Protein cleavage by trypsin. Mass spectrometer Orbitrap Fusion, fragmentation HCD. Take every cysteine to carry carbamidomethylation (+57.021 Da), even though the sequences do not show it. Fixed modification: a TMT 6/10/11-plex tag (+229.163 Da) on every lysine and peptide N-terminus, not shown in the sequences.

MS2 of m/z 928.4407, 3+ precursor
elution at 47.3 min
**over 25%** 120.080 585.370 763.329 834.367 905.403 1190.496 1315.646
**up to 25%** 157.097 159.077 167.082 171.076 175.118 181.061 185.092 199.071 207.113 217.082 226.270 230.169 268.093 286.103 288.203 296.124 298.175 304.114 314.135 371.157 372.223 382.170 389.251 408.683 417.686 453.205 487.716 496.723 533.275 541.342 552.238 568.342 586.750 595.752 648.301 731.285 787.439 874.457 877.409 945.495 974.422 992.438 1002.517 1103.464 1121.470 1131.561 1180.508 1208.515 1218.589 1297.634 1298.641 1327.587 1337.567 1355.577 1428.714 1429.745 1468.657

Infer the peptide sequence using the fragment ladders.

With a charge of 3+, the precursor at m/z 928.4407 amounts to 2782.300 Da as a neutral molecule.

Here is the y series, read from the C-terminus and starting from water plus a proton (19.018):
y1 175.118: +156.100 = R
y2 288.203: +113.085 = L/I
y3 389.251: +101.048 = T
y5 585.370: +196.119 = a gap that may be P + V (this step gives no order)
y? 874.457: +289.087 = a gap that may be C(+57.02) + E (this step gives no order)
y? 945.495: +71.038 = A
y? 1002.517: +57.022 = G
y? 1131.561: +129.044 = E
y? 1218.589: +87.028 = S
y? 1315.646: +97.057 = P
y? 1428.714: +113.068 = L/I
Beyond the last y ion, up to the whole peptide (MH+): 1354.59 = a stretch of undetermined residues

b series, N-terminal residue first, counted from a proton (1.007):
b? 533.275: +532.268 = a stretch of undetermined residues
b? 648.301: +115.026 = D
b? 763.329: +115.028 = D
b? 834.367: +71.038 = A
b? 905.403: +71.036 = A
b? 992.438: +87.035 = S
b? 1121.470: +129.032 = E
b? 1208.515: +87.045 = S
b? 1355.577: +147.062 = F
b? 1468.657: +113.080 = L/I

These singly charged ions give only part of the sequence: {532.268}DDAASESFLPSEGA{289.087}{196.119}TLR. Read L as L or I.

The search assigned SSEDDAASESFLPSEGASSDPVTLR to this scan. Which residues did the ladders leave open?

532.268 Da is [TMT6plex]-SSE, whose residues add up to 532.270.
289.087 Da is SSD, whose residues add up to 289.091.
196.119 Da is PV, whose residues add up to 196.121.
Whole peptide: calculated 2782.298 Da, measured 2782.300.

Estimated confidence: 0.99
Identified fragments: 120.080 is imm. F; 157.097 is int PS-CO; 159.077 is int AS; 167.082 is int PS-H2O; 175.118 is y1; 185.092 is int PS; 199.071 is int SE-H2O; 217.082 is int SE; 230.169 is whole tag; 286.103 is int SES-H2O; 288.203 is y2; 296.124 is int PSE-H2O; 298.175 is int LPS; 304.114 is int SES; 314.135 is int PSE; 371.157 is int PSEG; 372.223 is y3-NH3; 389.251 is y3; 533.275 is b3; 568.342 is y5-NH3; 585.370 is y5; 648.301 is b4; 763.329 is b5; 834.367 is b6; 874.457 is y8; 877.409 is a7; 905.403 is b7; 945.495 is y9; 974.422 is b8-H2O; 992.438 is b8; 1002.517 is y10; 1103.464 is b9-H2O; 1121.470 is b9; 1131.561 is y11; 1180.508 is a10; 1190.496 is b10-H2O; 1208.515 is b10; 1218.589 is y12; 1297.634 is y13-H2O; 1298.641 is y13-H2O isotope; 1315.646 is y13; 1327.587 is a11; 1337.567 is b11-H2O; 1355.577 is b11; 1428.714 is y14; 1468.657 is b12